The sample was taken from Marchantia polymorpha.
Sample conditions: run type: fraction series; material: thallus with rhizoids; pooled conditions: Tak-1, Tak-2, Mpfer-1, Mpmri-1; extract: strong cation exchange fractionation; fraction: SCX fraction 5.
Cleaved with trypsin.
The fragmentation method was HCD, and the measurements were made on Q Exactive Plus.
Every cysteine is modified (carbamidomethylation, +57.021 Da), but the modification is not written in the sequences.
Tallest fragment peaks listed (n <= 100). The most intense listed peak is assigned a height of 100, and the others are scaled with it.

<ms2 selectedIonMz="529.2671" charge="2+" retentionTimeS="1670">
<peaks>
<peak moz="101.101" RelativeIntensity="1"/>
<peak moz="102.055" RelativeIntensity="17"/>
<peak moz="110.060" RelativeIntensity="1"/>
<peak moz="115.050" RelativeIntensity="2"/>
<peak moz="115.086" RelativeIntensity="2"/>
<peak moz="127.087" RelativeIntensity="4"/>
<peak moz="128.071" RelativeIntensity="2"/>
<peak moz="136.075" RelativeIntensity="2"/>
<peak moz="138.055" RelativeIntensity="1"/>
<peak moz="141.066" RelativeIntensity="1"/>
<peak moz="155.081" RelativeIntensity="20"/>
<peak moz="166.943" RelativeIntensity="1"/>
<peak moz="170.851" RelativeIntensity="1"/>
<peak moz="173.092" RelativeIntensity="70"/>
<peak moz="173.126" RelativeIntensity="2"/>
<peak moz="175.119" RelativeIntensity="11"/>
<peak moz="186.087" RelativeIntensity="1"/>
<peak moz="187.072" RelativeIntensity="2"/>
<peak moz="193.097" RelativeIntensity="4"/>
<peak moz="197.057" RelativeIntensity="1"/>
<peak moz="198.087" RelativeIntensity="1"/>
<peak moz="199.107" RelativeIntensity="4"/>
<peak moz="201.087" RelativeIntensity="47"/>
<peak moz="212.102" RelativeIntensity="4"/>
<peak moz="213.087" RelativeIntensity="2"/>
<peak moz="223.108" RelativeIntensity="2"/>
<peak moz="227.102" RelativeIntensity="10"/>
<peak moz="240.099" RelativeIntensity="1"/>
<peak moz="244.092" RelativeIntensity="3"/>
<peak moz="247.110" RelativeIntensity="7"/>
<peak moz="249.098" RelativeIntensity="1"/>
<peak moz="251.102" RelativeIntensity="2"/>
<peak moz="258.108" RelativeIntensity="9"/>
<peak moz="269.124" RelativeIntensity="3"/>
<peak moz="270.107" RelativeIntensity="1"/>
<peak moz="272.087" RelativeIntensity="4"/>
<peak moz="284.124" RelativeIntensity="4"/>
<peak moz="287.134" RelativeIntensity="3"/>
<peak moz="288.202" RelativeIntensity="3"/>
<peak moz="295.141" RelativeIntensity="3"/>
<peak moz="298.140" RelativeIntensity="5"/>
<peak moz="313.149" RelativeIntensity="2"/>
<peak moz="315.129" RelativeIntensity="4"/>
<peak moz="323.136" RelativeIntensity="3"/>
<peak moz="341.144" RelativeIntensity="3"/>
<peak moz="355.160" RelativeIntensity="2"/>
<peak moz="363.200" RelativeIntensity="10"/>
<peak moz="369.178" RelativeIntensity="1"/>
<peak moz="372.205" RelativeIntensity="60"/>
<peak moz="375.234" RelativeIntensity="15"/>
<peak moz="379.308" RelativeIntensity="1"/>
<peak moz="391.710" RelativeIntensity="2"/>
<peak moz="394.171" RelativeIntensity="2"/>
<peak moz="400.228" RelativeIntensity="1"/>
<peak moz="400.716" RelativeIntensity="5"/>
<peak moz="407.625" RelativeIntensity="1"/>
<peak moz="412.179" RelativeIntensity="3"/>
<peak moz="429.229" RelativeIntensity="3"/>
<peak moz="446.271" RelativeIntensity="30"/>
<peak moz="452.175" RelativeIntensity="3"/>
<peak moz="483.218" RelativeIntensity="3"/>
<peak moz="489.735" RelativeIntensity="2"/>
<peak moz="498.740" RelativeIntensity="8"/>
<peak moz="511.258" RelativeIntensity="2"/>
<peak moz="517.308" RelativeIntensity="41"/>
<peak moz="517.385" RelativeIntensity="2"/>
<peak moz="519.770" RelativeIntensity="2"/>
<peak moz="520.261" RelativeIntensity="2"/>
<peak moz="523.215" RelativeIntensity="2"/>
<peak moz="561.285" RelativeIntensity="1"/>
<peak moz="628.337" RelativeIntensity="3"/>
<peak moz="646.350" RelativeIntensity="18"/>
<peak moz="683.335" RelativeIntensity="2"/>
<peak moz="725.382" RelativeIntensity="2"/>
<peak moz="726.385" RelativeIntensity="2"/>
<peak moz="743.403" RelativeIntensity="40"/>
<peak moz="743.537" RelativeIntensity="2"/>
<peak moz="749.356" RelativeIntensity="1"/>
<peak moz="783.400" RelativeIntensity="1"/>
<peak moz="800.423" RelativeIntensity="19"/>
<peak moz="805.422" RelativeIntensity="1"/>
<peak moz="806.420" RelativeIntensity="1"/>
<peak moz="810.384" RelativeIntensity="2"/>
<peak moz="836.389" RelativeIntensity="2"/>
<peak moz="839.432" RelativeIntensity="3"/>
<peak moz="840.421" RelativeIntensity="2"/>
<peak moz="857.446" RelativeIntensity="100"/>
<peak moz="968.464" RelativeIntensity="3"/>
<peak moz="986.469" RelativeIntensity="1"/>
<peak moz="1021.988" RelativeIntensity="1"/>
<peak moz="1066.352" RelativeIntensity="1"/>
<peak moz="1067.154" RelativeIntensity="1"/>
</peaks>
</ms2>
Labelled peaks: y1 = 175.12 | y2 = 288.20 | y3 = 375.23 | y4 = 446.27 | y5 = 517.31 | y6 = 646.35 | y7 = 743.40 | y7(2+) = 372.21 | y8 = 800.42 | y8(2+) = 400.72 | y9 = 857.45 | y9(2+) = 429.23 | b2 = 201.09 | b3 = 258.11 | b4 = 315.13 | b5 = 412.18 | y6-H2O = 628.34 | y7-H2O(2+) = 363.20 | y8-NH3 = 783.40 | y8-H2O(2+) = 391.71 | y9-H2O = 839.43 | y9-NH3 = 840.42 | b3-H2O = 240.10 | b5-H2O = 394.17 | b6-H2O = 523.22 | a2 = 173.09 | a4 = 287.13 | prec-H2O(2+) = 520.26 | GG internal = 115.05 | GP-CO internal = 127.09 | GP internal = 155.08 | EG internal = 187.07 | PE-CO internal = 199.11 | GGP internal = 212.10 | PE internal = 227.10 | EGG internal = 244.09 | GPE internal = 284.12 | PEA internal = 298.14 | EGGP internal = 341.14 | GPEA internal = 355.16 | PEAA internal = 369.18 | E immonium = 102.06
Leading candidate: AEGGPEAASLR, secure, 99%
Mass error: -0.3 ppm